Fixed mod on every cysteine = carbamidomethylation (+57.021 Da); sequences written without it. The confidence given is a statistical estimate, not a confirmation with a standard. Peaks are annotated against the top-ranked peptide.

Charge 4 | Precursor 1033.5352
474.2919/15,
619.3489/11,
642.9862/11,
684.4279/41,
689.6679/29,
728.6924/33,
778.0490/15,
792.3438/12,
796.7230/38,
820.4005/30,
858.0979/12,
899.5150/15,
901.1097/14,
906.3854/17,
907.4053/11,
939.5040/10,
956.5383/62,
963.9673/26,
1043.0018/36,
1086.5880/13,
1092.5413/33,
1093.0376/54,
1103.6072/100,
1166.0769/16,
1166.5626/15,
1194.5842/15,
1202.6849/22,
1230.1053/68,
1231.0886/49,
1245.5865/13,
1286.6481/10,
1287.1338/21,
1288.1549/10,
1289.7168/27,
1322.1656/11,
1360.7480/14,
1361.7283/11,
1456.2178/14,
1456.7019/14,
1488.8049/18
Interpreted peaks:
474.2919 → y4
684.4279 → y6 +PL
899.5150 → y8 +NT
956.5383 → y9 +G
1103.6072 → y10 +F
1202.6849 → y11 +V
1289.7168 → y12 +S
1360.7480 → y13 +A
1488.8049 → y15 +GA
792.3438 → b6
906.3854 → b7 +N
1245.5865 → b10 +PNK
963.9673 → b16^2+
642.9862 → b16^3+
1043.0018 → b18^2+ +TG
1092.5413 → b19^2+ +V
728.6924 → b19^3+
1166.0769 → b20^2+ +F
1194.5842 → b21^2+ +G
796.7230 → b21^3+
1230.1053 → b22^2+ +A
820.4005 → b22^3+
1286.6481 → b23^2+ +I
858.0979 → b23^3+
1322.1656 → b24^2+ +A
939.5040 → y9-NH3
1086.5880 → y10-NH3
1456.2178 → b28-H2O^2+
1456.7019 → b28-NH3^2+
1093.0376 → b19^2+ iso1
1166.5626 → b20^2+ iso1
1287.1338 → b23^2+ iso1
Call: NWYRGDNPNKPM(+15.99)NPLITGVFGAIAGAASVFGNTPLDVIK [0.99]
Mods: oxidation on M12
Chemical formula: C187H288N50O54S
Calculated mass: 4130.1048 Da
Intensity explained: 85%
Protein's organism: Homo sapiens
Neutral mass: 4130.112 Da
Stretches of unproven order: N1-D6, P8-K10, P11-I16, T17-G18, G25-A26, N32-T33, P34-L35, D36-K39

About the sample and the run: The sample material stems from Homo sapiens. The study asks how the atypical GPCR GPR143 controls ESCRT-dependent exosome biogenesis and exosome cargo in cancer cells. Proteins from either purified exosomes or GPR143-FLAG immunoprecipitates were separated by SDS gel, sliced and analysed by LC-MS/MS. The runs appear to compare GPR143-overexpressing samples (O) with vector controls (V), two samples each cut into nine gel slices. These spectra were measured on Q Exactive.